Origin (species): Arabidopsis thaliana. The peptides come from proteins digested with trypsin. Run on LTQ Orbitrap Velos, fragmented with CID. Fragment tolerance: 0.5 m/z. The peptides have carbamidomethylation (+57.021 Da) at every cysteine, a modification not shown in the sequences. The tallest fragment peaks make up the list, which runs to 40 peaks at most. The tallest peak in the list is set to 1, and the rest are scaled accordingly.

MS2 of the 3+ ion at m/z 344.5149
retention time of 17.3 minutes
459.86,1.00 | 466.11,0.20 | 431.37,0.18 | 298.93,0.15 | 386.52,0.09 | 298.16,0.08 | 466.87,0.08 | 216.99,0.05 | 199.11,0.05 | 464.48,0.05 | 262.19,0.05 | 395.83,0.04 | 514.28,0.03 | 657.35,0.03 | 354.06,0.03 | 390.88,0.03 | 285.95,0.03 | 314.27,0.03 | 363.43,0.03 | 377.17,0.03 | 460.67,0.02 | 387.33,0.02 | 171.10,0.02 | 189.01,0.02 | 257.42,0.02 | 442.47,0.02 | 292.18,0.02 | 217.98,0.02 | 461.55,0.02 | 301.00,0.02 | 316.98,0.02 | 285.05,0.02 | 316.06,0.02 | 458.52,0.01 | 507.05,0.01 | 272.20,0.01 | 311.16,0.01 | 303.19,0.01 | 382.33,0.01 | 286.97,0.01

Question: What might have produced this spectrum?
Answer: IGAYIHDSR
Confidence: 0.99

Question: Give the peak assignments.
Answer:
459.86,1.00 [y(8)++] | 466.11,0.20 [none] | 431.37,0.18 [y(7)++] | 298.93,0.15 [none] | 386.52,0.09 [none] | 298.16,0.08 [none] | 466.87,0.08 [none] | 216.99,0.05 [none] | 199.11,0.05 [none] | 464.48,0.05 [none] | 262.19,0.05 [y(2)+] | 395.83,0.04 [y(6)++] | 514.28,0.03 [y(4)+] | 657.35,0.03 [none] | 354.06,0.03 [none] | 390.88,0.03 [none] | 285.95,0.03 [none] | 314.27,0.03 [y(5)++] | 363.43,0.03 [none] | 377.17,0.03 [y(3)+] | 460.67,0.02 [none] | 387.33,0.02 [none] | 171.10,0.02 [b(2)+] | 189.01,0.02 [none] | 257.42,0.02 [none] | 442.47,0.02 [none] | 292.18,0.02 [none] | 217.98,0.02 [none] | 461.55,0.02 [none] | 301.00,0.02 [none] | 316.98,0.02 [none] | 285.05,0.02 [none] | 316.06,0.02 [none] | 458.52,0.01 [none] | 507.05,0.01 [none] | 272.20,0.01 [none] | 311.16,0.01 [none] | 303.19,0.01 [none] | 382.33,0.01 [none] | 286.97,0.01 [none]